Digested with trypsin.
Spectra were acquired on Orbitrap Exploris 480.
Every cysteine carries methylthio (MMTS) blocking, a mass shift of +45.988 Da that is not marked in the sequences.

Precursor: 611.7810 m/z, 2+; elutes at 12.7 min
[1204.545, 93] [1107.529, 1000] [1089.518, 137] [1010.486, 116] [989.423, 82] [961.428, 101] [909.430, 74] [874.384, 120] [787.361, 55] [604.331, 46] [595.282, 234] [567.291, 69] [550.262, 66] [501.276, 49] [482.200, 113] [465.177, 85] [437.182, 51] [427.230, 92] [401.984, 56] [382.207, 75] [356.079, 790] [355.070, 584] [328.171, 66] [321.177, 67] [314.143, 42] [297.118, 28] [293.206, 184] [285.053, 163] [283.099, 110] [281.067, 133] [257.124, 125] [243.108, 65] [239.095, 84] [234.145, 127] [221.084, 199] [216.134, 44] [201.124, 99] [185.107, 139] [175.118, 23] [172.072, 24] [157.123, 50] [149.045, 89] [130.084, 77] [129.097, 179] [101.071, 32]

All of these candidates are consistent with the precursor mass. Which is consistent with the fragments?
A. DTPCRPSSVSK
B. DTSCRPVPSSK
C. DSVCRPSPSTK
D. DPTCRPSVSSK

Answer: D (DPTCRPSVSSK). Matched b and y ions: 5 for A, 4 for B, 1 for C and 7 for D.

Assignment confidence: confident
Interpreted peaks: 216.134 y2-H2O; 234.145 y2; 321.177 y3; 604.331 y6; 909.430 y8; 961.428 a9; 989.423 b9; 1010.486 y9; 1089.518 y10-H2O; 1107.529 y10